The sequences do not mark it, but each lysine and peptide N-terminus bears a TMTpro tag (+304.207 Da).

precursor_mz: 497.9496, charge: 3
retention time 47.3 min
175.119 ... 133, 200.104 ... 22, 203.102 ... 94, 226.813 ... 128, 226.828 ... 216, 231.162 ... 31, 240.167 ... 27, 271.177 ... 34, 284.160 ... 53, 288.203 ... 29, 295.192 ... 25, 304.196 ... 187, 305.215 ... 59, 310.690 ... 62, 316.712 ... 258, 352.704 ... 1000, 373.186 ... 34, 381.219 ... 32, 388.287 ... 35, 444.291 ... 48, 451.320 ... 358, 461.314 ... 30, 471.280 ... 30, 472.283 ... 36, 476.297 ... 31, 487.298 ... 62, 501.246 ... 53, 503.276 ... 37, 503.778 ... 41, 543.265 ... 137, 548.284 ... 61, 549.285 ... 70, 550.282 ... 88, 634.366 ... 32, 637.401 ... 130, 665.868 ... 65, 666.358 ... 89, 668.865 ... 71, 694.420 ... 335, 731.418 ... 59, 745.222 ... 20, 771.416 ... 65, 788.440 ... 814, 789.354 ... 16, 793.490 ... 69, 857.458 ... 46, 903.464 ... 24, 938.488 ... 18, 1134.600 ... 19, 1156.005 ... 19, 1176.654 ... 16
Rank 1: RQN(deam)GPFAQIR
Estimated confidence: 99%
Modified residues: deamidation on N3
Formula: C59[13C]7H107N19[15N]2O18
Precursor error: -0.6 ppm
Matched intensity: 47%
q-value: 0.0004
Protein: Penicillin-binding protein (Bd2460, Q6MKD9)
Observed mass: 1490.827 Da
Order not fixed by the main ion series: A7-Q8
Peak identities:
175.119,y1
288.203,y2
487.298,y4
634.366,y5
731.418,y6
788.440,y7
903.464,y8
461.314,b1
231.162,b1++
295.192,b2++
352.704,b3++
381.219,b4++
503.276,b6++
271.177,y2-NH3
771.416,y7-NH3
200.104,internal AQ
373.186,internal GPFA
305.215,whole tag
503.778,b6++ isotope

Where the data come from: Digestion enzyme: trypsin. Instrument | Orbitrap Fusion Lumos.